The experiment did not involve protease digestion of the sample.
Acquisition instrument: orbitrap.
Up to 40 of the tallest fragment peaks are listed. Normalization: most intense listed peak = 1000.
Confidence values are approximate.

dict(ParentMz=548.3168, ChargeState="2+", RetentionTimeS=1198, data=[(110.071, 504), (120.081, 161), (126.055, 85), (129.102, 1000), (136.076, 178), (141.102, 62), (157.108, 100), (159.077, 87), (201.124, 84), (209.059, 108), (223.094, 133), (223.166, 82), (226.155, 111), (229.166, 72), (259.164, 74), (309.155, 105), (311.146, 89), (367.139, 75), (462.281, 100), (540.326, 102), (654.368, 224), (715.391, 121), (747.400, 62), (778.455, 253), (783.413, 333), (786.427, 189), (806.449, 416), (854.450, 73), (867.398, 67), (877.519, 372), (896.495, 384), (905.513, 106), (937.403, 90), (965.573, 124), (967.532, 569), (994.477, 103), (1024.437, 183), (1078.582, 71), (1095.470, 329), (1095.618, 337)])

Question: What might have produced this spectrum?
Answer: KAIEARHASL
Posterior probability: 0.99

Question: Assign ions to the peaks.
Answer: immonium H 110.071 | y2-18 201.124 | y6 654.368 | y7 783.413 | y8 896.495 | y9 967.532